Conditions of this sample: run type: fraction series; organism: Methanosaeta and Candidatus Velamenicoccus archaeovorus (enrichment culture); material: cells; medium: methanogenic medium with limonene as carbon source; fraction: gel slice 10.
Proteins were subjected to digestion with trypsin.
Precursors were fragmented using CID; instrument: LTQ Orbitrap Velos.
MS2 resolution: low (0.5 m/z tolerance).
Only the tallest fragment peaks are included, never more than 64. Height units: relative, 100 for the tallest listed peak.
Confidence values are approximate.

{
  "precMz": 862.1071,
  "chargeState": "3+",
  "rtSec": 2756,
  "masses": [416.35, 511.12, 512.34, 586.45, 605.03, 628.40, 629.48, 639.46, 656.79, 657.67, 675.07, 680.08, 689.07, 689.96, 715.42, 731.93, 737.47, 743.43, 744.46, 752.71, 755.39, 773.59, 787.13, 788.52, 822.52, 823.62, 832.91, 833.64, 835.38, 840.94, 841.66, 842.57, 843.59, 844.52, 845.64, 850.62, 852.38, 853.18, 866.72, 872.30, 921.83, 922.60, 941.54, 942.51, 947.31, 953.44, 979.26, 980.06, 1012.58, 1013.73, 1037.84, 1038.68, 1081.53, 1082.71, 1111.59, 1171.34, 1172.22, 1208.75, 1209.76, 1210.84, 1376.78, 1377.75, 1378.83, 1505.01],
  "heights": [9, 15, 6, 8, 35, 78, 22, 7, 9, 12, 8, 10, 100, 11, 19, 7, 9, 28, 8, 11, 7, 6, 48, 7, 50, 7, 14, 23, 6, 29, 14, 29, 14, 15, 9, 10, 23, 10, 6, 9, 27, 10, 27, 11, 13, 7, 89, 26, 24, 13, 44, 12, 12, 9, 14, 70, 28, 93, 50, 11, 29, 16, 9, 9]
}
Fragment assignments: y3 +QLR at 416.35, y5 +PD at 628.40, y6 +D at 743.43, y7 +V at 842.57, y8 +V at 941.54, y9 +A at 1012.58, y10 +V at 1111.59, y11 +P at 1208.75, y11++ at 605.03, y14++ +PVV at 752.71, y19++ at 1037.84, b4 at 511.12, b7 +PED at 852.38, b8 +T at 953.44, b9 +K at 1081.53, b11++ +PV at 639.46, b12 +V at 1376.78, b12++ at 689.07, b14++ +PV at 787.13, b15++ +A at 822.52, b16++ +V at 872.30, b17++ +V at 921.83, b18++ +D at 979.26, b7-NH3 at 835.38, b13++ or b6 at 737.47, y5 isotope at 629.48, y6 isotope at 744.46, y7 isotope at 843.59, y8 isotope at 942.51, y9 isotope at 1013.73, b9 isotope at 1082.71, y11 isotope at 1209.76, b12 isotope at 1377.75
Match: PEHM(ox)PEDTKPVVPVAVVDPDQLR
ID confidence: firm
Theoretical neutral mass: 2583.3003 Da
Error: -0.3 ppm
Matched intensity: 69%
Cleavages seen: 13 of 22
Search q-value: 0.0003
Neutral mass: 2583.299 Da
Order not shown by the fragments: P1-M4, P5-D7, P10-V11, P19-D20, Q21-R23